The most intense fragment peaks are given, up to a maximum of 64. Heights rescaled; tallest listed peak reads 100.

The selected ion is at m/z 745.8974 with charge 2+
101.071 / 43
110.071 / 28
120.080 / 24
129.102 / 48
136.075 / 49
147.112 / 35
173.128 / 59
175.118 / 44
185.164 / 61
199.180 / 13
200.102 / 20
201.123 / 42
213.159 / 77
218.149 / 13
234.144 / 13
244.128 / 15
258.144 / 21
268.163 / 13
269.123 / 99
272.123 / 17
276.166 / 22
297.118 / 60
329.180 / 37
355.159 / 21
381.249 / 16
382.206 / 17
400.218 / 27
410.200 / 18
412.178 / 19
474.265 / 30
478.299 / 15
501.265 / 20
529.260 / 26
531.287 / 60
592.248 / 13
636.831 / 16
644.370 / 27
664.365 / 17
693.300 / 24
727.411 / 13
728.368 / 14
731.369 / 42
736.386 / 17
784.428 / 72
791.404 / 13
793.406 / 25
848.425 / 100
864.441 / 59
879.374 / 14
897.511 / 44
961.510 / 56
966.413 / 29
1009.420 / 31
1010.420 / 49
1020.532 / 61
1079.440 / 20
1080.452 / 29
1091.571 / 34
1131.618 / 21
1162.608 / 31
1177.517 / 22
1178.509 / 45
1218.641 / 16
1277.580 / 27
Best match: SIQAAGVAEADFLAK, firm, 99%
Modifications: none
Molecular formula: C66H107N17O22
Theoretical neutral mass: 1489.7777 Da
Mass error: +1.7 ppm
Explained intensity: 30%
Bond coverage: 10 of 14
Protein match: Aldehyde-alcohol dehydrogenase (VC_2033, Q9KQG5)
Residues: 813-827
Precursor neutral mass: 1489.780 Da
Order not fixed by the main ion series: S1-I2, G6-V7, A10-D11, F12-L13
Fragment ions:
| m/z | ion |
|---|---|
| 1020.532 | y10 |
| 173.128 | a2 |
| 864.441 | y8 |
| 129.102 | y1-H2O |
| 101.071 | immonium Q |
| 201.123 | b2 |
| 329.180 | b3 |
| 147.112 | y1 |
| 1091.571 | y11 |
| 1162.608 | y12 |
| 400.218 | b4 |
| 793.406 | y7 |
| 120.080 | immonium F |
| 200.102 | int(AAG) |
| 382.206 | b4-H2O |
| 664.365 | y6 |
| 272.123 | int(AEA) |
| 636.831 | y13-H2O++ |
| 478.299 | y4 |
| 218.149 | y2 |

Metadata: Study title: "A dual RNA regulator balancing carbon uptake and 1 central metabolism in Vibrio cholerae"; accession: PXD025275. Sample from Vibrio cholerae O1 biovar El Tor str. N16961. The sample: material: cell lysate immunoprecipitate; genotype: wild type with SPA-tagged vcdP over-expression plasmid; treatment: anti-FLAG pull-down; medium: LB; time: mid-log phase. Proteins were cut into peptides with trypsin. Instrument and fragmentation method: Q Exactive Plus, HCD.